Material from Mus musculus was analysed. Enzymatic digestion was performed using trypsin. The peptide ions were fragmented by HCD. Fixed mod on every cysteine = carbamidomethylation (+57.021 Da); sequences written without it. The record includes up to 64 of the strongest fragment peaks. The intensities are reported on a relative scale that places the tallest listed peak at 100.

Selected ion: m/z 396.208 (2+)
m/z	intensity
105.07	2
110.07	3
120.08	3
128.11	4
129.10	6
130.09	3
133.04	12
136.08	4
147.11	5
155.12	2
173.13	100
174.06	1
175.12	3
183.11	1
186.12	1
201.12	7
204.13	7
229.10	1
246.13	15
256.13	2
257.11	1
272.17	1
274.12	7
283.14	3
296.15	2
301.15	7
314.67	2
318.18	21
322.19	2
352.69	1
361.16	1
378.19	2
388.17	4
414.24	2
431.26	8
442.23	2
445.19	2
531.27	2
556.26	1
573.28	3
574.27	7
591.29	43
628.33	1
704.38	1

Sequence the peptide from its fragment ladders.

The precursor is at m/z 396.208, its charge is 2+, and its neutral mass is 790.401 Da.

In the y series, reading runs from the C-terminus and begins at water plus a proton (19.018):
y1 147.11: +128.09 = K
y2 204.13: +57.02 = G
y3 318.18: +114.05 = N
y4 431.26: +113.08 = L/I
y5 591.29: +160.03 = C(+57.02)
y6 704.38: +113.09 = L/I
The whole peptide (MH+) lies 87.03 above the last y ion, matching S

In the b series, reading runs from the N-terminus and begins at a proton (1.007):
b2 201.12: +200.11 = a gap, perhaps L/I + S, or T + V
b3 361.16: +160.04 = C(+57.02)

The matched peptide is SICINGK, calculated mass 790.401 Da. Telling L from I takes more than these masses.

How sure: confident
Peak annotations: y1 (147.11); y2 (204.13); y3 (318.18); y4 (431.26); y5 (591.29); y5^2 (296.15); y6 (704.38); y6^2 (352.69); b2 (201.12); b3 (361.16); y1-18 (129.10); y1-17 (130.09); y2-18 (186.12); y3-17 (301.15); y4-17 (414.24); y5-17 (574.27); b2-18 (183.11); a2 (173.13); internal IC-28 (246.13); internal IC (274.12); internal CIN (388.17); internal CING (445.19); imm C(cam) (133.04)